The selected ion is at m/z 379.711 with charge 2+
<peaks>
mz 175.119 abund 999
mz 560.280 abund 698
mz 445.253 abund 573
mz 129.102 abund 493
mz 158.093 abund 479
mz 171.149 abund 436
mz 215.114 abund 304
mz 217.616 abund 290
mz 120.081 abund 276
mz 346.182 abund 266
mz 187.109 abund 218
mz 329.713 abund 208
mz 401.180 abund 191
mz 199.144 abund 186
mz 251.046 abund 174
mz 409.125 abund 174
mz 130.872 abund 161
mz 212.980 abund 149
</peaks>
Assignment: VVDVGGGR (prob. 98%)
Modified residues: none
Molecular formula: C31H55N11O11
Explained intensity: 63%
Cleavages seen: 4 of 7
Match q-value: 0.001
Residues the ladder does not order: none
Peaks accounted for: 158.09 = y1-NH3, 171.15 = a2, 175.12 = y1, 199.14 = b2, 215.11 = y2-NH3, 346.18 = y4, 445.25 = y5, 560.28 = y6

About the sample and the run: Experimental condition: material: conidial surface peptides (trypsin shaving); medium: potato dextrose agar. enzyme=trypsin. These spectra were measured on Q Exactive HF.